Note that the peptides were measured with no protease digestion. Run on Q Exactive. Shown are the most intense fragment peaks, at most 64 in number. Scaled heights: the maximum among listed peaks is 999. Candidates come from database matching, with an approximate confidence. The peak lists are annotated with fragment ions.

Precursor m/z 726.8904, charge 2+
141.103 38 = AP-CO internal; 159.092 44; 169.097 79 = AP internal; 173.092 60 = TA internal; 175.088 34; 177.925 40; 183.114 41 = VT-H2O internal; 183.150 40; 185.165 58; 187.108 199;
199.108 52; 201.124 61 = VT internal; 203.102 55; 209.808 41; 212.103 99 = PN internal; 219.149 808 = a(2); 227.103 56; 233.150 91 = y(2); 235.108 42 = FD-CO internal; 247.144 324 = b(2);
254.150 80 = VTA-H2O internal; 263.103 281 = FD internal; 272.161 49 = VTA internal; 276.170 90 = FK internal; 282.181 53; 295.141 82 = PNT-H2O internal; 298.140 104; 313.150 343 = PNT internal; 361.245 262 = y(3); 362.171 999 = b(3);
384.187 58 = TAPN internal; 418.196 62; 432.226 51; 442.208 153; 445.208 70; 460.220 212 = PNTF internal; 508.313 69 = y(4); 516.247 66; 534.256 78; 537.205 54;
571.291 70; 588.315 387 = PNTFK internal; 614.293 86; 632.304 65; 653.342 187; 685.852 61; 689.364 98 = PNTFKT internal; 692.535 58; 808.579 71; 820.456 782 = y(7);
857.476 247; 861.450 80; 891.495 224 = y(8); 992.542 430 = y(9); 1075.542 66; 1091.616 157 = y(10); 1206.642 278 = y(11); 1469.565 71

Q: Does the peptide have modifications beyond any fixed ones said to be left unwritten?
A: No modifications to list.

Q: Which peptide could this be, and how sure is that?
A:
1. VFDVTAPNTFKTL 99%

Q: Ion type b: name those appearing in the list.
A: b2 and b3.

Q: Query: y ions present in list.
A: y2, y3, y4, y7, y8, y9, y10 and y11.

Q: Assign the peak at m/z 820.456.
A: The annotation at m/z 820.456 is y(7), which stands for the last 7 residues (PNTFKTL), charge 1+.